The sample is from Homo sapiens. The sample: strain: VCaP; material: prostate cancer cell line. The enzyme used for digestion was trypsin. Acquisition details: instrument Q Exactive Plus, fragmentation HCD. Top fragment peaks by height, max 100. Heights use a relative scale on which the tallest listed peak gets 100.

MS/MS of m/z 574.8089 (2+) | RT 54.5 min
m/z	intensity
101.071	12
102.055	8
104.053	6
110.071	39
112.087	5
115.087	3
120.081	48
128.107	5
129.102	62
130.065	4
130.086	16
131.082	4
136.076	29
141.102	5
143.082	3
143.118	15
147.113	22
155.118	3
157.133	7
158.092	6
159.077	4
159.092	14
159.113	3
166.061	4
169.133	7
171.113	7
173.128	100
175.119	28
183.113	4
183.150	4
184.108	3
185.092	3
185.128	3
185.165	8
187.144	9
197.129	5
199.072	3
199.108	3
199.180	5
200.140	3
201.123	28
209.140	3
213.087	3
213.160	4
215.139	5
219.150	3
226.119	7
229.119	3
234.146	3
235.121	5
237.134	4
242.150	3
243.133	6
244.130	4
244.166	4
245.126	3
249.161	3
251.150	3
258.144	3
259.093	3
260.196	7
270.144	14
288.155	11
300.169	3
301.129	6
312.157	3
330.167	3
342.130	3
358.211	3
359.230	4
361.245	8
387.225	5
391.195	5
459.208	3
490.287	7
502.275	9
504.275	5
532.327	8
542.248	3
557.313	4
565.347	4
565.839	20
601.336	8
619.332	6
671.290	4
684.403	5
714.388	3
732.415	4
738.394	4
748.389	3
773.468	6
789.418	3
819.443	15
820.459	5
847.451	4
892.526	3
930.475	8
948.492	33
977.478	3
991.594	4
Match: TVESLEETLK
Estimated confidence: very high, 99%
Chemical formula: C49H85N11O20; Mass error: +5.2 ppm; Explained intensity: 38%; Bonds covered: 8 of 9; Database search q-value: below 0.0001; Observed mass: 1147.603 Da
Annotation:
102.055	Imm-E
129.102	y1-H2O
130.086	y1-NH3
147.113	y1
173.128	a2
183.113	b2-H2O
201.123	b2
260.196	y2
312.157	b3-H2O
330.167	b3
361.245	y3
459.208	ESLE internal
490.287	y4
619.332	y5
732.415	y6
819.443	y7
930.475	y8-H2O
948.492	y8